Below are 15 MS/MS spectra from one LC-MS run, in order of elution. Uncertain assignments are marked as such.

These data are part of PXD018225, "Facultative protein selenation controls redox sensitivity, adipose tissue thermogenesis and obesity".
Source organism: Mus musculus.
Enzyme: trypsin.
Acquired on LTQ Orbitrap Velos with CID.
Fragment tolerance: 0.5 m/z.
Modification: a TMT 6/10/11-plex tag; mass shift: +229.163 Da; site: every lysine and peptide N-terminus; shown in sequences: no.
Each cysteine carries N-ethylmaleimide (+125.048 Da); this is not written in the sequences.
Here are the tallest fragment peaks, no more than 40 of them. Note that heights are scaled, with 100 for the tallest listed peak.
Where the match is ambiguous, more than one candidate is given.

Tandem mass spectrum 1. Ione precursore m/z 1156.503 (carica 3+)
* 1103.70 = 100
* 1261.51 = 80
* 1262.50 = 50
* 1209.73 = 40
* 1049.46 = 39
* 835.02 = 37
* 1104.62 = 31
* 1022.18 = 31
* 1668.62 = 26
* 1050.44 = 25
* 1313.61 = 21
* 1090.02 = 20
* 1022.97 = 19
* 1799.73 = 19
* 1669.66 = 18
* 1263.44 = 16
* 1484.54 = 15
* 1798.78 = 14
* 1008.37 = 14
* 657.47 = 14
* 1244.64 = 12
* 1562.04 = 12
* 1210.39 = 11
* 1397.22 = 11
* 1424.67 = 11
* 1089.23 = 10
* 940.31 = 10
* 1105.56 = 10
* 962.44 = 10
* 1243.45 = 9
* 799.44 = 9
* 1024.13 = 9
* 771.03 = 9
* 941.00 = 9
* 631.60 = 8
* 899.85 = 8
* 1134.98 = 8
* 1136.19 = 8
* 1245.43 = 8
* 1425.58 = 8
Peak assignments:
* 657.47 = y5
* 962.44 = y8
* 1049.46 = y9
* 1261.51 = y11
* 1424.67 = y12
* 1798.78 = y15
* 899.85 = y15^2
* 1484.54 = y25^2
* 1562.04 = y27^2
* 771.03 = b11^2
* 799.44 = b12^2
* 1668.62 = b13
* 835.02 = b13^2
* 940.31 = b15^2
* 1022.18 = b16^2
* 1103.70 = b17^2
* 1209.73 = b19^2
* 1243.45 = y11-H2O
* 1050.44 = y9 13C
* 1262.50 = y11 13C
* 1425.58 = y12 13C
* 1669.66 = b13 13C
* 1799.73 = y15 13C
Proposed sequence: DGPMCMHDNQGGAPNYYPN[Deamidated]SFSAPEQQR picked at isotope +1
Est. probability: 85%

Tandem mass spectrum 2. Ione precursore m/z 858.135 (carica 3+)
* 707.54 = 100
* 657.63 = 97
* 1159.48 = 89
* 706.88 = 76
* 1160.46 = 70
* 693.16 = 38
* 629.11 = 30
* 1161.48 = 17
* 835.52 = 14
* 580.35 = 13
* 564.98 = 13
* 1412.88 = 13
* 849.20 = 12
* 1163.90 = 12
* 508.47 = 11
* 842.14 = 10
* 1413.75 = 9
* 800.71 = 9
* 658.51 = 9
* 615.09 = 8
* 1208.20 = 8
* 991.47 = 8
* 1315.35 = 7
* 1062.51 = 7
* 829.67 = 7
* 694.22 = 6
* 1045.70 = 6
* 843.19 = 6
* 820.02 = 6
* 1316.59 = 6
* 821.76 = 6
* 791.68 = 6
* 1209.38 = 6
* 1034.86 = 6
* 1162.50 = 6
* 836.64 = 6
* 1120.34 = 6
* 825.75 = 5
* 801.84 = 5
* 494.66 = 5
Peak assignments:
* 991.47 = y9
* 1062.51 = y10
* 1159.48 = y11
* 580.35 = y11^2
* 835.52 = y16^2
* 508.47 = b4^2
* 564.98 = b5^2
* 629.11 = b6^2
* 657.63 = b7^2
* 1412.88 = b8
* 706.88 = b8^2
* 1034.86 = b15^2
* 1163.90 = b17^2
* 1160.46 = y11 13C
* 1413.75 = b8 13C
Proposed sequence: EKWLLQGVPAGTAEEEEAR picked at isotope +1
Est. probability: 98%

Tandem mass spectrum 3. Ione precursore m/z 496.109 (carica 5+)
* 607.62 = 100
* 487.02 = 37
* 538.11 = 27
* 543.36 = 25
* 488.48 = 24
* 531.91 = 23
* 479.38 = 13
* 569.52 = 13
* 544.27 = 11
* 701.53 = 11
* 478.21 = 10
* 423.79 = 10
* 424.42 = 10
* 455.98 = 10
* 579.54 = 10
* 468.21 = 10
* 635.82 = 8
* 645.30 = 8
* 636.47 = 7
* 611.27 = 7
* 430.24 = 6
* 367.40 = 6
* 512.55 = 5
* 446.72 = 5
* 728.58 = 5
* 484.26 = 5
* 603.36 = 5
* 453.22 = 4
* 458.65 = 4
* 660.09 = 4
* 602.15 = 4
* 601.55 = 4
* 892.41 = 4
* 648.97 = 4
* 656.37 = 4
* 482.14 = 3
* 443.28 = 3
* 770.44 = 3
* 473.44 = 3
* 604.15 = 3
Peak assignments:
* 423.79 = y3^2
* 488.48 = y4^2
* 660.09 = y7^2
* 728.58 = y8^2
* 531.91 = y9^3
* 569.52 = y10^3
* 607.62 = y11^3
* 430.24 = b2
* 543.36 = b3
* 656.37 = b4
* 770.44 = b5
* 579.54 = b8^2
* 635.82 = b9^2
* 701.53 = b10^2
* 468.21 = b10^3
* 538.11 = y5^2 or b12-H2O^3
* 544.27 = b3 13C
Proposed sequence: AELINIHHLMVELKK picked at isotope +1
Est. probability: 99%

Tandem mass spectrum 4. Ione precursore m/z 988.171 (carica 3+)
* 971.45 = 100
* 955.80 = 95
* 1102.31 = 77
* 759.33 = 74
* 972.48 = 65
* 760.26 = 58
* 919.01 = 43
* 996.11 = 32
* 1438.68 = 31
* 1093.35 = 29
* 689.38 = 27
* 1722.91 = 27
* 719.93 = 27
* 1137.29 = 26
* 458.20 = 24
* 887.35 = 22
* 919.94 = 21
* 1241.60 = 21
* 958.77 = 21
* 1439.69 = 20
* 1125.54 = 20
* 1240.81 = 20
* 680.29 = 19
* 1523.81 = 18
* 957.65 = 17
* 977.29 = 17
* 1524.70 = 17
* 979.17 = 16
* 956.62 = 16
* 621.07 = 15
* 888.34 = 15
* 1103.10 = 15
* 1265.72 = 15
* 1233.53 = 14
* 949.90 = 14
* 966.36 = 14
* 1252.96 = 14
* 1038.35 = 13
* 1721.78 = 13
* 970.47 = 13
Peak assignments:
* 458.20 = y4
* 759.33 = y7
* 887.35 = y9
* 621.07 = y13^2
* 1438.68 = y15
* 719.93 = y15^2
* 919.01 = y19^2
* 996.11 = y21^2
* 1137.29 = y24^2
* 689.38 = b5
* 971.45 = b8
* 1125.54 = b10
* 1523.81 = b14
* 1038.35 = b20^2
* 1102.31 = b22^2
* 1252.96 = b25^2
* 1721.78 = b16 or y18-H2O
* 888.34 = y9 13C
* 972.48 = b8 13C
* 1439.69 = y15 13C
* 1524.70 = b14 13C
Proposed sequence: GFPGTPGQPGPPGFPTPGQAGAPGFPGER picked at isotope +1
Est. probability: 90%

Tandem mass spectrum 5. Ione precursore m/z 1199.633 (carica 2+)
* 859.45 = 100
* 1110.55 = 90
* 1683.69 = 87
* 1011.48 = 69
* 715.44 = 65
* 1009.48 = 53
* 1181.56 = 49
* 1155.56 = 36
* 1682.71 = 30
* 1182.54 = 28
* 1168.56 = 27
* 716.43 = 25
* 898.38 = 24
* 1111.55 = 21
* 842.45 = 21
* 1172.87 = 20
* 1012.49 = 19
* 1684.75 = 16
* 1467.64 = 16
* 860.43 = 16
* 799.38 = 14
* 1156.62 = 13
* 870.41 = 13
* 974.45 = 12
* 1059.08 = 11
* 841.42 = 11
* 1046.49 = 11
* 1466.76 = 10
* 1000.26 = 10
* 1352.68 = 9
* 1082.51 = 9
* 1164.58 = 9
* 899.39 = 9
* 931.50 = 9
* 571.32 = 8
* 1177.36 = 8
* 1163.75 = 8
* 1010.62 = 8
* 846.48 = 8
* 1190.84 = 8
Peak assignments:
* 715.44 = y4
* 931.50 = y6
* 1046.49 = y7
* 1110.55 = b7
* 1181.56 = b8
* 1466.76 = b11
* 1682.71 = b13
* 571.32 = y8-H2O^2
* 1163.75 = b8-H2O
* 1082.51 = a7
* 716.43 = y4 13C
* 1111.55 = b7 13C
* 1182.54 = b8 13C
Proposed sequence: LYGGVCYAGIDTDPELK picked at isotope +1
Est. probability: 75%

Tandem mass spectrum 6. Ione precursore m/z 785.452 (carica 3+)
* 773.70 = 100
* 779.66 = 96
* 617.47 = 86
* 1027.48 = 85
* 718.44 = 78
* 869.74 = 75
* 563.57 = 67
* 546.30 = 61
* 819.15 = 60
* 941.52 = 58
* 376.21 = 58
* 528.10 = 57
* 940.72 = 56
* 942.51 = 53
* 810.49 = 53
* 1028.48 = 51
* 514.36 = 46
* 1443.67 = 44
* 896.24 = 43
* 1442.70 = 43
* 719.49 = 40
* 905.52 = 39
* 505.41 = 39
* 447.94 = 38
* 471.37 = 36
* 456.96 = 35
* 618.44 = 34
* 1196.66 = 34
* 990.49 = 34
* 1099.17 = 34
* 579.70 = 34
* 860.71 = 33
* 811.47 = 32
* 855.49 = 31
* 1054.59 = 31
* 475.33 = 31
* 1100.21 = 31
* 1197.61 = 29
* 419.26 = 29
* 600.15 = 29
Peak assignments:
* 376.21 = y1
* 475.33 = y2
* 546.30 = y3
* 617.47 = y4
* 718.44 = y5
* 855.49 = y6
* 456.96 = y7^2
* 1027.48 = y8
* 514.36 = y8^2
* 579.70 = y9^2
* 600.15 = b4
* 810.49 = b6
* 941.52 = b7
* 1054.59 = b8
* 563.57 = b9^2
* 1196.66 = b10
* 1442.70 = b12
* 819.15 = b14^2
* 869.74 = b15^2
* 940.72 = b17^2
* 990.49 = b18^2
* 419.26 = y6-H2O^2
* 779.66 = precursor-H2O^3
* 618.44 = y4 13C
* 719.49 = y5 13C
* 811.47 = b6 13C
* 1028.48 = y8 13C
* 1197.61 = b10 13C
* 1443.67 = b12 13C
Proposed sequence: LGISPLMLAAMN[Deamidated]GHTAAVK
Est. probability: 98%

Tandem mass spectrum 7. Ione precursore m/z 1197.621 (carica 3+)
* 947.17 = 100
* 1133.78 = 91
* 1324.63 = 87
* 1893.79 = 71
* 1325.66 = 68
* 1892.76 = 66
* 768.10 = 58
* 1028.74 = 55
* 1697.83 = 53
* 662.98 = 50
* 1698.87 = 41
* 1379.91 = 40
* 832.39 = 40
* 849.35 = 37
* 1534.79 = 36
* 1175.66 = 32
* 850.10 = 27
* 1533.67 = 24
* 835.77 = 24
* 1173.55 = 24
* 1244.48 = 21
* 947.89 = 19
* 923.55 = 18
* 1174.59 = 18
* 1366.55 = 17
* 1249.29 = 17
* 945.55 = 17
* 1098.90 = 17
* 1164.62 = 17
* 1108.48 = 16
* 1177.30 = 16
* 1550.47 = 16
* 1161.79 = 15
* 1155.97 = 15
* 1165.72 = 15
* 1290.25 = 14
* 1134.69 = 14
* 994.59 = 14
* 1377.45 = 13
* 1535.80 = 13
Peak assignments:
* 832.39 = y4
* 945.55 = y5
* 1173.55 = y7
* 1244.48 = y8
* 1533.67 = y11
* 1892.76 = y14
* 947.17 = y14^2
* 1133.78 = y17^2
* 923.55 = b6
* 994.59 = b7
* 1108.48 = b8
* 1324.63 = b10
* 662.98 = b10^2
* 1534.79 = b12
* 768.10 = b12^2
* 1697.83 = b13
* 849.35 = b13^2
* 1379.91 = b23^2
* 1550.47 = b25^2
* 1164.62 = b19-H2O^2
* 1028.74 = y15^2 or b16^2
* 1174.59 = y7 13C
* 1325.66 = b10 13C
* 1535.80 = b12 13C
* 1698.87 = b13 13C
* 1893.79 = y14 13C
Proposed sequence: THTLQLANTDPLYPDFSTTANNICIDK picked at isotope +1
Est. probability: 90%

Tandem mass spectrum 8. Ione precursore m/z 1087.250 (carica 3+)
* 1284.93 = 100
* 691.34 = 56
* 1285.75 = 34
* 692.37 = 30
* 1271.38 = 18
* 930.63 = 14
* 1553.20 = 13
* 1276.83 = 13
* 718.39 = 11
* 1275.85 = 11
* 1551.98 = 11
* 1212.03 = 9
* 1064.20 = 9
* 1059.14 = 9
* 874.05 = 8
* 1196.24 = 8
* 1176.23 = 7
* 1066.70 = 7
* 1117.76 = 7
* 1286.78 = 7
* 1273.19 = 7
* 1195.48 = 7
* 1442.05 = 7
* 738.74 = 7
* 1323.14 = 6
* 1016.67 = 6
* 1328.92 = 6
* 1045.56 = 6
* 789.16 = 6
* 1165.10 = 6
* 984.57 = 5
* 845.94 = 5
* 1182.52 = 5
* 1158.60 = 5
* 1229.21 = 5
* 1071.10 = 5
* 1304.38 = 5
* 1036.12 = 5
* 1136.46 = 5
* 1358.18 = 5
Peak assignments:
* 691.34 = y7
* 1271.38 = y23^2
* 1328.92 = y24^2
* 1442.05 = y26^2
* 718.39 = b4
* 874.05 = b12^2
* 930.63 = b13^2
* 1066.70 = b16^2
* 1284.93 = b20^2
* 1275.85 = b20-H2O^2
* 692.37 = y7 13C
Proposed sequence: FIIDNTKGQTLGLGNTSFSDPFTGGGR picked at isotope +1
Est. probability: 90%

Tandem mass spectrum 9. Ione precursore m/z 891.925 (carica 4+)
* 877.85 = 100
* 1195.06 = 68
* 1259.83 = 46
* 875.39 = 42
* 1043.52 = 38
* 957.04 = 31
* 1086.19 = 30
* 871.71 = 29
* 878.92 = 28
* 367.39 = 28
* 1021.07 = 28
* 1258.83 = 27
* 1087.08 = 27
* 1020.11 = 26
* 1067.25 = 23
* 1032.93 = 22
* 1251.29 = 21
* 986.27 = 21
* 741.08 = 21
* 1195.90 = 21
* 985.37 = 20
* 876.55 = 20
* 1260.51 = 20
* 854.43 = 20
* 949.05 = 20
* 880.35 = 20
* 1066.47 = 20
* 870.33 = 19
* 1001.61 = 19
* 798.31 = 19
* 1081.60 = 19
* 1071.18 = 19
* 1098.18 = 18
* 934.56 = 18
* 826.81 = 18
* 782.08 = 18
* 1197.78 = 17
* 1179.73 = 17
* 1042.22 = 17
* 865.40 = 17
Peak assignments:
* 934.56 = y7
* 957.04 = y17^2
* 985.37 = y18^2
* 1086.19 = y20^2
* 1066.47 = b8
* 741.08 = b11^2
* 875.39 = b14^2
* 949.05 = b15^2
* 1071.18 = b17^2
Proposed sequence: GSDELFSTCVSN[Deamidated]GPFIMSSSASAANGNDSK
Est. probability: 60%

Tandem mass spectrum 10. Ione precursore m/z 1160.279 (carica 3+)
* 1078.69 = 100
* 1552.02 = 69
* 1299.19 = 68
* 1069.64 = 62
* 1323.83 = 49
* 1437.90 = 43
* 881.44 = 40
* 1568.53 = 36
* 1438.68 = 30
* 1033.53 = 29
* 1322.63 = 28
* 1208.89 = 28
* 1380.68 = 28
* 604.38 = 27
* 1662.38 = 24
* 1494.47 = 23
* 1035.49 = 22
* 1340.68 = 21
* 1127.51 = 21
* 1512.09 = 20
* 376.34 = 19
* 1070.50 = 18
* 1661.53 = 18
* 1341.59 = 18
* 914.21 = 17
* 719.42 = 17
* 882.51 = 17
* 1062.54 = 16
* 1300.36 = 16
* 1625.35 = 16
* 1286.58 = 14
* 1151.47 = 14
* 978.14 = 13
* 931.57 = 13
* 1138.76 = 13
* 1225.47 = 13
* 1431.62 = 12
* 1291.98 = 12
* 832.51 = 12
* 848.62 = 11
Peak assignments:
* 376.34 = y1
* 604.38 = y3
* 719.42 = y4
* 832.51 = y5
* 931.57 = y6
* 1062.54 = y7
* 1069.64 = y14^2
* 1299.19 = y18^2
* 1512.09 = y21^2
* 1568.53 = y22^2
* 881.44 = b5
* 1340.68 = b9
* 914.21 = b11^2
* 978.14 = b12^2
* 1078.69 = b14^2
* 1208.89 = b16^2
* 1323.83 = b18^2
* 1380.68 = b19^2
* 1437.90 = b20^2
* 1494.47 = b21^2
* 1552.02 = b22^2
* 1127.51 = y15^2 or b15^2
* 1322.63 = y9 or b9-H2O
* 882.51 = b5 13C
* 1341.59 = b9 13C
Proposed sequence: ILFYDSEQDKEQSNPYMVLDIDK picked at isotope +1
Est. probability: 98%

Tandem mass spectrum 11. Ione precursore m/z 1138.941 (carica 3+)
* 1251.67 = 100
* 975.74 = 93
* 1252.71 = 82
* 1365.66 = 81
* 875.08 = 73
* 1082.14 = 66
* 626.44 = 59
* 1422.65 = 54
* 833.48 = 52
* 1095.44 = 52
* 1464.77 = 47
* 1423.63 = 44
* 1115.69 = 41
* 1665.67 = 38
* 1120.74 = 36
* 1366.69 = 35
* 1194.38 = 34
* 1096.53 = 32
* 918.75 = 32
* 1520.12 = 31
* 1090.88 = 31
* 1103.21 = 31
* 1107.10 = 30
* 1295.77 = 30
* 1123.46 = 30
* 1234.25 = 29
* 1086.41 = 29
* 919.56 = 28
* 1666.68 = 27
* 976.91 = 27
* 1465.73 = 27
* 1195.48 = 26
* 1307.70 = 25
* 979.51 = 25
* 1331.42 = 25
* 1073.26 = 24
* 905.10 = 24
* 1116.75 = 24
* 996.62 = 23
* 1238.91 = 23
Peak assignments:
* 626.44 = y3
* 1251.67 = y9
* 1365.66 = y10
* 1464.77 = y11
* 875.08 = y14^2
* 996.62 = y16^2
* 1095.44 = b7
* 1307.70 = b9
* 1422.65 = b10
* 1665.67 = b12
* 918.75 = b14^2
* 1082.14 = b17^2
* 1238.91 = b20^2
* 1520.12 = b25^2
* 1073.26 = b17-H2O^2
* 833.48 = b5 or b12^2
* 975.74 = b15^2 or b24^3
* 1096.53 = b7 13C
* 1252.71 = y9 13C
* 1366.69 = y10 13C
* 1423.63 = b10 13C
* 1465.73 = y11 13C
* 1666.68 = b12 13C
Proposed sequence: GHFYVFDVLDQDGNIVNPSEIQAHLK picked at isotope +1
Est. probability: 98%

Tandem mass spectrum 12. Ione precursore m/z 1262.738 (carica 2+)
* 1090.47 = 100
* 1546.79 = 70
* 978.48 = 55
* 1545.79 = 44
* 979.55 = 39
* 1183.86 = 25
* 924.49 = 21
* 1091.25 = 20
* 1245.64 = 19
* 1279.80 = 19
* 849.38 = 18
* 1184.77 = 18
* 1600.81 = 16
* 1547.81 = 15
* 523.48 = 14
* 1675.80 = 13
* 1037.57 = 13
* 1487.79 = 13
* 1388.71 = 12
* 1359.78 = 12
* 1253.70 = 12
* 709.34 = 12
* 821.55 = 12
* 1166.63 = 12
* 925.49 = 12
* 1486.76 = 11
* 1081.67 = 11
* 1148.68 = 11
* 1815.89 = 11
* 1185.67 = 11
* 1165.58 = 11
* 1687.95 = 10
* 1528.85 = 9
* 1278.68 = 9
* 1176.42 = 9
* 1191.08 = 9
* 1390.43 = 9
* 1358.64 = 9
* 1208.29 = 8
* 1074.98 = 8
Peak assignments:
* 709.34 = y3
* 924.49 = y5
* 1037.57 = y6
* 1165.58 = y7
* 1278.68 = y8
* 1545.79 = y11
* 1090.47 = y14^2
* 849.38 = b3
* 978.48 = b4
* 1245.64 = b7
* 1358.64 = b8
* 1486.76 = b9
* 1528.85 = y11-NH3
* 821.55 = a3
* 925.49 = y5 13C
* 979.55 = b4 13C
* 1487.79 = b9 13C
Proposed sequence: DKFEPGILQLSQWFK picked at isotope +1
Est. probability: 55%
Alternative assignments: DKFEPGILQ[Deamidated]LSQWFK [45%]

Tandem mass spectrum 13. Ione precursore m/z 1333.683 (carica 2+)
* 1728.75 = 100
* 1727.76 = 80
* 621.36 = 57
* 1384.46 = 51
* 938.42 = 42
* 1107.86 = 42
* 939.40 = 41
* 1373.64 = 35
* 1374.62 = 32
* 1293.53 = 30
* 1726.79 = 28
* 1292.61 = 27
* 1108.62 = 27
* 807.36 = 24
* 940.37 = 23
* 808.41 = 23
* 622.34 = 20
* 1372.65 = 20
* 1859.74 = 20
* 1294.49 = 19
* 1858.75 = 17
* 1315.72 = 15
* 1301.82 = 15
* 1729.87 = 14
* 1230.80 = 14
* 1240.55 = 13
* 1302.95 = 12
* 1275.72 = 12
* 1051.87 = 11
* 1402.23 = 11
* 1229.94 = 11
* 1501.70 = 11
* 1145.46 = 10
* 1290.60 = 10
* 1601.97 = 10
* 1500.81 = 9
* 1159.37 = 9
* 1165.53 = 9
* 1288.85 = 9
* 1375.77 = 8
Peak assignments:
* 1275.72 = y10
* 1372.65 = y11
* 1500.81 = y12
* 1726.79 = y14
* 621.36 = b3
* 807.36 = b4
* 938.42 = b5
* 1292.61 = b8
* 622.34 = b3 13C
* 1501.70 = y12 13C
Proposed sequence: IYDWMPEQPNIFQVEQLER picked at isotope +2
Est. probability: 85%

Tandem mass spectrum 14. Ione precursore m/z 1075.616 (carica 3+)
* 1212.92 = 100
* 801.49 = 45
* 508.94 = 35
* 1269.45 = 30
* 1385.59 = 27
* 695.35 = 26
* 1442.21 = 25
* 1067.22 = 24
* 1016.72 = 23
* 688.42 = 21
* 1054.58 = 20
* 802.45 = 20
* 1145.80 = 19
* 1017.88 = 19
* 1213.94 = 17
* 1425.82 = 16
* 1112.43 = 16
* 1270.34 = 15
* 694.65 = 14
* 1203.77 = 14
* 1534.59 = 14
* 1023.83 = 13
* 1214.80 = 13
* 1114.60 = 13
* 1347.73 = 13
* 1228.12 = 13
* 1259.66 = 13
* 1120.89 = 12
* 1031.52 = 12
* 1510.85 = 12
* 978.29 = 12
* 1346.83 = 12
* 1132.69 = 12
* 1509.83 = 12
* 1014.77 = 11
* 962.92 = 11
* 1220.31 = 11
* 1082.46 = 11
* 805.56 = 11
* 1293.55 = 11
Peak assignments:
* 1016.72 = y5
* 508.94 = y5^2
* 1259.66 = y8
* 1346.83 = y9
* 1509.83 = y10
* 1120.89 = y17^2
* 1212.92 = y19^2
* 1269.45 = y20^2
* 1385.59 = y22^2
* 1442.21 = y23^2
* 688.42 = b4
* 801.49 = b5
* 1054.58 = b8-H2O
* 1203.77 = b9 or y19-H2O^2
* 802.45 = b5 13C
* 1017.88 = y5 13C
* 1510.85 = y10 13C
Proposed sequence: IITMLPSSMNAVEVYSGAN[Deamidated]GILKK
Est. probability: 85%

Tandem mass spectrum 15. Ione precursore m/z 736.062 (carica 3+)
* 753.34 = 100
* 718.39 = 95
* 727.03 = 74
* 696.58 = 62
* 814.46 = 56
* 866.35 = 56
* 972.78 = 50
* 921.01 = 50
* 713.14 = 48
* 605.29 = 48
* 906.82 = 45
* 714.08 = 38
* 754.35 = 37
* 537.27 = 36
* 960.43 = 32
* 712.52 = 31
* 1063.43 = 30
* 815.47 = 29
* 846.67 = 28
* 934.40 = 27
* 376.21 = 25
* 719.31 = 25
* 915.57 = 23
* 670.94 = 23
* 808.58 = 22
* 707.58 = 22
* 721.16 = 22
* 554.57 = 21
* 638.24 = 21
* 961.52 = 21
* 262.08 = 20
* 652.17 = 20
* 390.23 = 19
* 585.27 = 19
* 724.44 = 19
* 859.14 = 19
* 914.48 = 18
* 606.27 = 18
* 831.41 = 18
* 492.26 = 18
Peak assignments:
* 262.08 = y2
* 585.27 = y5
* 814.46 = y7
* 718.39 = b3
* 831.41 = b4
* 960.43 = b5
* 696.58 = b9^2
* 753.34 = b10^2
* 972.78 = b14^2
* 719.31 = b3 13C
* 815.47 = y7 13C
* 961.52 = b5 13C
Proposed sequence: FLCLEFGQVNDPLISR picked at isotope +1
Est. probability: 90%